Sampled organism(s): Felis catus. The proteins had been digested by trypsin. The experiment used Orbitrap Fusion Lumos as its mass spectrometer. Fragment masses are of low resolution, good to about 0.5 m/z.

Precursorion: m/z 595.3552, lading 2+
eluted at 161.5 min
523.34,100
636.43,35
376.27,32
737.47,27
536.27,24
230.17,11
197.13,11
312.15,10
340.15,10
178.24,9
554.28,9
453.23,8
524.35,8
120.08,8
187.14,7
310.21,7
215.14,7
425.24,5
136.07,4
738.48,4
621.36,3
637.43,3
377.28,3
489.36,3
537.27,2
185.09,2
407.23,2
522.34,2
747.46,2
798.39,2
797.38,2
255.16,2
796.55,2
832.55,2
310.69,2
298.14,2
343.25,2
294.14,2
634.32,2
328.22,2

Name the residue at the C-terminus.
That is lysine (K).

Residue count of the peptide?
8 amino acid residues.

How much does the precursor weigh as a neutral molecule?
1188.696 Da. Working: subtract the proton mass 1.00728 from the m/z, then multiply by 2.

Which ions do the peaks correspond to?
ion	m/z
y1	376.27
y2	523.34
y3	636.43
b2	185.09
b5	554.28
b5-H2O	536.27
b7-NH3	797.38
y1 M+1	377.28
y2 M+1	524.35
y3 M+1	637.43

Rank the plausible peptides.
(ac)-AAGRRLM(ox)K(tmt)
Conf.: secure, 98%
Close rivals: none in contention

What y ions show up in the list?
y1, y2 and y3.

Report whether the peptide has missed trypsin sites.
Total missed: 2 (after R4 and R5).

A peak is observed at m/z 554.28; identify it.
At m/z 554.28: b5, corresponding to the first 5 residues (AAGRR), charge 1+.

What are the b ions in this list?
b2 and b5.